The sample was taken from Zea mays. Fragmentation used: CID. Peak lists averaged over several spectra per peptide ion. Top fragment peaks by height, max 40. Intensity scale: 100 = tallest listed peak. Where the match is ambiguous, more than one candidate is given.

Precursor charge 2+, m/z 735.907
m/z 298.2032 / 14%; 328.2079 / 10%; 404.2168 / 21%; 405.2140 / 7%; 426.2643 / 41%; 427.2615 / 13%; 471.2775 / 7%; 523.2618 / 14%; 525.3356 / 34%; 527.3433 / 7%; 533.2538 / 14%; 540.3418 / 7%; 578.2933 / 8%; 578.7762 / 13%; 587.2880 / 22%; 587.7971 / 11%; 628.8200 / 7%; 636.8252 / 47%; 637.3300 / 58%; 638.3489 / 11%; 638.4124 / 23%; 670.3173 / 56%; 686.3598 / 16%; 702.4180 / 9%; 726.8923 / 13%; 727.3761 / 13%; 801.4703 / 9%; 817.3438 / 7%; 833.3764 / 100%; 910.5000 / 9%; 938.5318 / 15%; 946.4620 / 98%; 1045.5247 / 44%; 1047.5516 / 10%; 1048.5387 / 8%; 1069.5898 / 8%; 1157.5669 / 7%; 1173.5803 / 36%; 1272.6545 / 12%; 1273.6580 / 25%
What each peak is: y3 at 404.2168, y4 at 533.2538, y5 at 670.3173, y6 at 833.3764, y7 at 946.4620, y8 at 1045.5247, y8 2+ at 523.2618, y9 at 1173.5803, y9 2+ at 587.2880, y10 at 1272.6545, y10 2+ at 636.8252, y11 2+ at 686.3598, b3 at 298.2032, b4 at 426.2643, b5 at 525.3356, b6 at 638.4124, b7 at 801.4703, b8 at 938.5318, y9-H2O 2+ at 578.2933, y9-NH3 2+ at 578.7762, p-H2O 2+ at 726.8923, p-NH3 2+ at 727.3761, y3 isotope at 405.2140, b4 isotope at 427.2615, y9 2+ isotope at 587.7971, y10 2+ isotope at 637.3300
Candidates, best first:
#1 VVVQVLYHEQTR: 0.99
Matched intensity: 85%
Bond coverage: 9 of 11
Residues whose order the peaks leave open: Q10-R12